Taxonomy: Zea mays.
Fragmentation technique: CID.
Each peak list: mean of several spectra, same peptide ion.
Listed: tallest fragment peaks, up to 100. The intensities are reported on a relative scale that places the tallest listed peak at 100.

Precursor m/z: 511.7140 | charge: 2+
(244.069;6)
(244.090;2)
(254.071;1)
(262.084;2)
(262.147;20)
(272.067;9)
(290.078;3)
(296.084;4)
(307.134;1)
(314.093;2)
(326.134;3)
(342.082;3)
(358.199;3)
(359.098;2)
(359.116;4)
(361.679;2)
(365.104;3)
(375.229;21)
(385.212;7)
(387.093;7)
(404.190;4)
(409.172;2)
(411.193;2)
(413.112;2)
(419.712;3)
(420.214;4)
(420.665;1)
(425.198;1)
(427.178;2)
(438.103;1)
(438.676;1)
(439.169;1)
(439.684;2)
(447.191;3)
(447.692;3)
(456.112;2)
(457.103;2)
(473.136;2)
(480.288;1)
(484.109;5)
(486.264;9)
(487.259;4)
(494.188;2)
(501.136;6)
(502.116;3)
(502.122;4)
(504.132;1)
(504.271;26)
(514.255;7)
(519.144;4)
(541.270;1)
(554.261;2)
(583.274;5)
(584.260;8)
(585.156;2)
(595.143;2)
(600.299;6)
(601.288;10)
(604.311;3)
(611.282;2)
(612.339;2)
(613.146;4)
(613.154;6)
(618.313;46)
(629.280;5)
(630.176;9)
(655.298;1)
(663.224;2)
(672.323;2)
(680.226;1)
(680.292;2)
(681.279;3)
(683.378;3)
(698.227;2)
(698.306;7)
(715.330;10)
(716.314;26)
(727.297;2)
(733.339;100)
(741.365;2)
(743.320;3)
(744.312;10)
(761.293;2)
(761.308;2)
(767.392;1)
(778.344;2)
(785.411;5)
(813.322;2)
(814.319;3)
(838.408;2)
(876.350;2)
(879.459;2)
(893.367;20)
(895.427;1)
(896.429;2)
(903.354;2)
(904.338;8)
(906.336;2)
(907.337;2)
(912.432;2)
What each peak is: y2 at 262.147 | y3 at 375.229 | y4 at 504.271 | y5 at 618.313 | y6 at 733.339 | y7 at 893.367 | y7++ at 447.191 | b2 at 290.078 | b4 at 519.144 | y3-NH3 at 358.199 | y4-H2O at 486.264 | y5-H2O at 600.299 | y5-NH3 at 601.288 | y6-H2O at 715.330 | y6-NH3 at 716.314 | y7-NH3 at 876.350 | y7-NH3++ at 438.676 | b2-H2O at 272.067 | b3-H2O at 387.093 | b4-H2O at 501.136 | b4-NH3 at 502.122 | b5-H2O at 630.176 | a2 at 262.084 | NE internal at 244.090 | DNE internal at 359.116 | y7++ isotope at 447.692 | y4-H2O isotope at 487.259
Match: EC[Carbamidomethyl]DNELSR
Estimated confidence: secure, 99%
Mods: carbamidomethylation on C2
Theoretical neutral mass: 1021.4135 Da
Intensity explained: 64%
Bonds covered: 6 of 7
Order not fixed by the main ion series: S7-R8